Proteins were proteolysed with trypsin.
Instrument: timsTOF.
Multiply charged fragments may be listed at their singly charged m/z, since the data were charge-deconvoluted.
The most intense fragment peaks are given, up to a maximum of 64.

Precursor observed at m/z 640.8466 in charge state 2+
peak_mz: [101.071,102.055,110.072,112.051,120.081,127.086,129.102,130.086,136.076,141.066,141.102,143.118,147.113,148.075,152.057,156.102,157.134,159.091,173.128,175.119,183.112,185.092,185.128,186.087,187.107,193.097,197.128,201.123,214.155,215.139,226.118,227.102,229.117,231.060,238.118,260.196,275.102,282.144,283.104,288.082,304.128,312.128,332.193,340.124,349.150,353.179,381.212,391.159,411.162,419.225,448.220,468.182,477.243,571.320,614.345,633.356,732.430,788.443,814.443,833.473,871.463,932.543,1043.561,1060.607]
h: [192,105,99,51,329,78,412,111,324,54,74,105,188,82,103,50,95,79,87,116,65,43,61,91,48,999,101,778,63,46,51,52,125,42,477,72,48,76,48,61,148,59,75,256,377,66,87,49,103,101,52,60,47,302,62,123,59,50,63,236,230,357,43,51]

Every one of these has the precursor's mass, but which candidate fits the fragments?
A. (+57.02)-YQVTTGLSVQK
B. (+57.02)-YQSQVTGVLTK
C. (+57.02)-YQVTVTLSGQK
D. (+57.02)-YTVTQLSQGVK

C fits best. Matching b and y ions: 7 for A, 4 for B, 10 for C and 2 for D.

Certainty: high
Identified fragments:
a1	193.097
y1-H2O	129.102
b2	349.150
y9	932.543
imm Y	136.076
y8	833.473
imm Q	101.071
y1	147.113
y6	633.356
y1-NH3	130.086
y4	419.225
y3	332.193
y7	732.430
b3	448.220
y10	1060.607